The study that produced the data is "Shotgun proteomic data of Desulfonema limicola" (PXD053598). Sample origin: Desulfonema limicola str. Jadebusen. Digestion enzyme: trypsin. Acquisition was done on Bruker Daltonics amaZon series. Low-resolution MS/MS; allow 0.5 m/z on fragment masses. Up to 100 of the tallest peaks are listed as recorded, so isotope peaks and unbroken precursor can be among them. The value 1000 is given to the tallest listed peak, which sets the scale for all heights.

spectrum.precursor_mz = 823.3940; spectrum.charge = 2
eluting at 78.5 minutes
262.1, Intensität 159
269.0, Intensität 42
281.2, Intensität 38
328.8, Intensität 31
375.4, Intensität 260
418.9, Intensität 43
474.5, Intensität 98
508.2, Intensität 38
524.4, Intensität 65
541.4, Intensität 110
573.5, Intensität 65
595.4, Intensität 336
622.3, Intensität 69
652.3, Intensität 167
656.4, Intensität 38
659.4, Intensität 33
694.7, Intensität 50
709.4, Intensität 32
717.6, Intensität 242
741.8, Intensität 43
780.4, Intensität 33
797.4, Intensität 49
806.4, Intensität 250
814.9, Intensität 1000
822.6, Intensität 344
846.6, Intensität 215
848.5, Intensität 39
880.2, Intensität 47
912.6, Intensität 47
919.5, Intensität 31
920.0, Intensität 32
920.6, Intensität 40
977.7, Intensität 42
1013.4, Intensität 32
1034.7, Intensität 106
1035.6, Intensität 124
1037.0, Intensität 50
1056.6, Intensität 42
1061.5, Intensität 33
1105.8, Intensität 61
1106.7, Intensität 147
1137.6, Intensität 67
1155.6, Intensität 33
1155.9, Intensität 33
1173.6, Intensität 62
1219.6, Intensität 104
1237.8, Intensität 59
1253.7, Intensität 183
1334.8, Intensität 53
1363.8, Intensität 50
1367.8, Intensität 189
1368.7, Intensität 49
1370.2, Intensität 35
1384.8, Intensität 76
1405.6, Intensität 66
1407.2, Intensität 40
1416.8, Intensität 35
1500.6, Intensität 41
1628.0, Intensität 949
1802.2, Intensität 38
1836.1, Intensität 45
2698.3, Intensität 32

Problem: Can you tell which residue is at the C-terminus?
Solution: That is lysine (K).

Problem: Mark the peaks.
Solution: 262.1: y2 | 375.4: y3 | 474.5: y4 | 524.4: b5-NH3 | 541.4: b5 | 573.5: y5 | 595.4: b6-NH3 | 652.3: b7-NH3 | 717.6: y7 | 846.6: y8 | 912.6: b9-NH3 | 977.7: y9 | 1034.7: y10 | 1056.6: b11-NH3 | 1105.8: y11 | 1155.6: b12-NH3 | 1219.6: y12 | 1253.7: b13-H2O | 1367.8: b14-NH3 | 1368.7: b14-NH3 iso1 | 1384.8: b14

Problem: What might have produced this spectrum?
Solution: QIANNAGMEGSVVIDK
Reliability: firm, 99%

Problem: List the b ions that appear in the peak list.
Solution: b5 and b14.

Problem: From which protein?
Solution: Chaperonin GroEL (groL, A0A975BD65), residues 451 to 466.

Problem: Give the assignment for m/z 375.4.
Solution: The m/z 375.4 peak is y3, meaning the last 3 residues (IDK), charge 1+.

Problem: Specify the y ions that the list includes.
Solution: y2, y3, y4, y5, y7, y8, y9, y10, y11 and y12.